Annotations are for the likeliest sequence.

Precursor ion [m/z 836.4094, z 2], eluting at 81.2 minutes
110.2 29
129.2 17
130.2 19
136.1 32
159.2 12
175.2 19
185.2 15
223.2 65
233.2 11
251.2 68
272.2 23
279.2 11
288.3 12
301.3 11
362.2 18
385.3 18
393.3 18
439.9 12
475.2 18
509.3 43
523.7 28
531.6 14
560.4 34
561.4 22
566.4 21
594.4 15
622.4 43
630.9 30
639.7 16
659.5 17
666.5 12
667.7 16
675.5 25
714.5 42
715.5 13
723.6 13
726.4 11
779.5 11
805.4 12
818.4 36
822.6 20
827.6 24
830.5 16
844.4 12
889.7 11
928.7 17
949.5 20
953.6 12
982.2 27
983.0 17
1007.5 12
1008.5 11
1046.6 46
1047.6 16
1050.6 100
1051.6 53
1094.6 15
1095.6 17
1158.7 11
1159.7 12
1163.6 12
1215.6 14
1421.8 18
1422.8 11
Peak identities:
- y(1), 175.2
- y(3), 393.3
- y(6), 726.4
- y(8), 953.6
- y(9), 1050.6
- y(10), 1163.6
- y(12), 1421.8
- b(2), 251.2
- b(4), 509.3
- b(5), 622.4
- b(2)-H2O, 233.2
- b(3)-H2O, 362.2
- b(7)-NH3, 830.5
- a(2), 223.2
- a(5), 594.4
- p-H2O^2, 827.6
- y(9) isotope, 1051.6
- y(12) isotope, 1422.8
Match: HIEELPQVMSDAFR (confidence 0.99)
PTMs: none
Calculated monoisotopic mass: 1670.8086 Da
Explained intensity: 39%

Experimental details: Digestion enzyme: trypsin. Acquired on Orbitrap Fusion with HCD. Fragment tolerance: 0.5 m/z.